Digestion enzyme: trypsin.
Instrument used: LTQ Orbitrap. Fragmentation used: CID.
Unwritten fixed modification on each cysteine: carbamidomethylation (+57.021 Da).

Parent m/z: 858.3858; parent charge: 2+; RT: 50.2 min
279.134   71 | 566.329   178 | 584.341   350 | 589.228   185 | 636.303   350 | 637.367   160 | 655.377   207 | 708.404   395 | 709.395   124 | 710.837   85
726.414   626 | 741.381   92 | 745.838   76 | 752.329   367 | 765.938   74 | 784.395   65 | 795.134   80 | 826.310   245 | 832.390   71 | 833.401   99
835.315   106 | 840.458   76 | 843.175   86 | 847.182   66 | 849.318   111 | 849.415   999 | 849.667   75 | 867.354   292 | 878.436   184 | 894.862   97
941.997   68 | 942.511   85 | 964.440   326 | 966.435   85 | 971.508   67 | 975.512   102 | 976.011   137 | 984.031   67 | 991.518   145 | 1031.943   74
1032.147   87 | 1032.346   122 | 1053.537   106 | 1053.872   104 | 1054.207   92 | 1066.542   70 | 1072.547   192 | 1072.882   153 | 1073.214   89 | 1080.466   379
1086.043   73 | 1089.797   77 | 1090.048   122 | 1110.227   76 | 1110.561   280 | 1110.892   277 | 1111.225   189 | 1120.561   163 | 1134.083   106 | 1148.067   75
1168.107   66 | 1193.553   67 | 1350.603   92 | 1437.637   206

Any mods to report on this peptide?
No reportable modification.

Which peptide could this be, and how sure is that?
FDPYLNVDPGTMSPY
Reliability: almost certain, 99%

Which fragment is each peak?
849.42 -> b7; 1080.47 -> y10; 752.33 -> y7; 636.30 -> b5; 964.44 -> b8; 867.35 -> y8; 1437.64 -> b13; 1350.60 -> b12; 279.13 -> y2; 832.39 -> b7-NH3; 1193.55 -> y11